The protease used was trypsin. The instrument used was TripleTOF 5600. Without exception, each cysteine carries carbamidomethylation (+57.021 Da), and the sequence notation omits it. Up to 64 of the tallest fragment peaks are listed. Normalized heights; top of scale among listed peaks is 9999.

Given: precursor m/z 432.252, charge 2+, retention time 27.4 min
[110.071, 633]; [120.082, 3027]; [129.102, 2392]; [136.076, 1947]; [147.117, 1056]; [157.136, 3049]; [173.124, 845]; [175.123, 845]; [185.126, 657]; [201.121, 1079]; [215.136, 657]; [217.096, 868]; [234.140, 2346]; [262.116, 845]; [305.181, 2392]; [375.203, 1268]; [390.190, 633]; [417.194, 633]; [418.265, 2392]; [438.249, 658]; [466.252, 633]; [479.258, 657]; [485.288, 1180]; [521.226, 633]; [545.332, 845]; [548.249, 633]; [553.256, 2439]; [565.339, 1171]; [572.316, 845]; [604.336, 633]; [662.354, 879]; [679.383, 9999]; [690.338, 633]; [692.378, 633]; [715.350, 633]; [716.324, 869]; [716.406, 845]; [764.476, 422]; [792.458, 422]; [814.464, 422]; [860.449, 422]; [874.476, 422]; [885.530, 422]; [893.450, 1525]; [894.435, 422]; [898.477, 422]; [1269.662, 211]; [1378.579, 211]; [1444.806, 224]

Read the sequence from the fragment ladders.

For the precursor at m/z 432.252 in charge state 2+, the neutral mass is 862.489 Da.

Reading from the C-terminal end, the y series starts at water plus a proton (19.018):
y? 305.181: +286.163 = a gap, not read here
y? 418.265: +113.084 = L/I
y? 565.339: +147.074 = F
y? 679.383: +114.044 = N
y? 792.458: +113.075 = L/I
Subtracting the last y ion from MH+: 71.04 = A

Combined: ALNFL[286.163]. These steps give only the mass of each gap. L stands for leucine or isoleucine, which have the same mass.

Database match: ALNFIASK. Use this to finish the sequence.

286.163 Da is ASK, whose residues add up to 286.164.
Peptide mass: 862.491 Da (calculated).

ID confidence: 99%
Annotated peaks:
- 679.383: y(6)
- 157.136: a(2)
- 120.082: Imm-F
- 129.102: y(1)-18
- 305.181: y(3)
- 418.265: y(4)
- 375.203: int. LNF
- 565.339: y(5)
- 201.121: y(4)-17(2+)
- 662.354: y(6)-17
- 262.116: int. NF
- 185.126: b(2)
- 792.458: y(7)